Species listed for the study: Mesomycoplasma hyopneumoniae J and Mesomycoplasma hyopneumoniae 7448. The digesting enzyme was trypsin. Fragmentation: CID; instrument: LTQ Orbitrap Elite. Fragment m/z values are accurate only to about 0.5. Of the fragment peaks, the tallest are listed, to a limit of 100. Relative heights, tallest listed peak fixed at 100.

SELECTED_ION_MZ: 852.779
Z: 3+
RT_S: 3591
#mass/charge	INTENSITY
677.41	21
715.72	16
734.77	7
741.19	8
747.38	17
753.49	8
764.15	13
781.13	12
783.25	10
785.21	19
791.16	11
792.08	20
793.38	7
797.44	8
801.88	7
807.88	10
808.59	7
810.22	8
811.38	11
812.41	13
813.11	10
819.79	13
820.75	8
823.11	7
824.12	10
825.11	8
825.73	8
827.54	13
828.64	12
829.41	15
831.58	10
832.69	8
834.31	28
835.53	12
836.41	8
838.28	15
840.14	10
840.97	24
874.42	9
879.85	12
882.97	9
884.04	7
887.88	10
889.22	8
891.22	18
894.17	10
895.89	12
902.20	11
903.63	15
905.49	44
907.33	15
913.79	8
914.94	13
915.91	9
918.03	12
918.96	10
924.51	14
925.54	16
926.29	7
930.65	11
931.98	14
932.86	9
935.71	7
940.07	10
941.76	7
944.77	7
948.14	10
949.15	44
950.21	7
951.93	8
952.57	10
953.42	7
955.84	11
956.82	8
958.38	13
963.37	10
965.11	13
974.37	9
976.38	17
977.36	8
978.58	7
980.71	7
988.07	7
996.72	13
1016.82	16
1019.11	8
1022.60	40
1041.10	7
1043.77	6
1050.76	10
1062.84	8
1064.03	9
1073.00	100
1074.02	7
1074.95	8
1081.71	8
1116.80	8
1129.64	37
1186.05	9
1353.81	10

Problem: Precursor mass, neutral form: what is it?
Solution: 2555.315 Da, from (m/z − 1.00728) × 3.

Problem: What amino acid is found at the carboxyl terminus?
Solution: Lysine, i.e. K.

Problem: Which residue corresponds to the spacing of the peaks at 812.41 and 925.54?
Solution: That is a gap of 113.13, so it matches leucine or isoleucine (L/I) (residue mass 113.08).

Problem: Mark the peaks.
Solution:
- y11++, 677.41
- b7, 747.38
- b15++, 781.13
- y13++, 792.08
- y6, 812.41
- y14++, 827.54
- b8-NH3 or y22+++, 829.41
- y16++, 905.49
- y7, 925.54
- y17++, 949.15
- y8, 996.72
- y18++, 1022.60
- y19++, 1073.00
- y20++, 1129.64
- y11, 1353.81

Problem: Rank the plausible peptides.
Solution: ANLLTM[Oxidation]SVGANDPFLAIFNEFKK
Match confidence: secure
Other possibilities: n/a

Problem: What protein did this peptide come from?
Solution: Putative prolipoprotein p65 (MHJ_0656, Q4A932, Mesomycoplasma hyopneumoniae), residues 162 to 184.

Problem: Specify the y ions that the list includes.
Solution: y6, y7, y8, y11, y13, y14, y16, y17, y18, y19 and y20.